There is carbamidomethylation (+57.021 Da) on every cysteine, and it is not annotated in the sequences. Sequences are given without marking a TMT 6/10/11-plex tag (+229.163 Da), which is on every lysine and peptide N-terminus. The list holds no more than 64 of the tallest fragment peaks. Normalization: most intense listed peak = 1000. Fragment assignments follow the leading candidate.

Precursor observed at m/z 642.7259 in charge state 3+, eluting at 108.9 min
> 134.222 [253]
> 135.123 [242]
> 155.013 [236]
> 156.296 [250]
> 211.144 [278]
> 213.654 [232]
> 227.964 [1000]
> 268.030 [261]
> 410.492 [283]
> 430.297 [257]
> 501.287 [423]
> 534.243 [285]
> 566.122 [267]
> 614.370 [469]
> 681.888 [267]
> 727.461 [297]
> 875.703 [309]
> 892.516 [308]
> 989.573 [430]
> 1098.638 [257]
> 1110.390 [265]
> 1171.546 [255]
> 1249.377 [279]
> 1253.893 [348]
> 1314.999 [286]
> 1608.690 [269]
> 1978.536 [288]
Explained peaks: 892.516 [y8+] | 989.573 [y9+ +P] | 501.287 [b3+ +AEA] | 614.370 [b4+ +L] | 727.461 [b5+ +L]
Leading candidate: AEALLPLPLSIFGSLR - 0.90
Calculated mass: 1925.1553 Da
Cleavages seen: 5 of 15
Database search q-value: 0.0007
Protein match: Klaroid protein (koi, A0A0B4KEE4)
Position in protein: 374-389
Precursor neutral mass: 1925.156 Da
Order not fixed by the main ion series: A1-A3, P6-L7, L9-R16

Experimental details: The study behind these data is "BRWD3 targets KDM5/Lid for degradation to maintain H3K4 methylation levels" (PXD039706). Species: Drosophila melanogaster. Proteins were cut into peptides with trypsin. The instrument was Orbitrap Fusion, and the fragmentation method was HCD.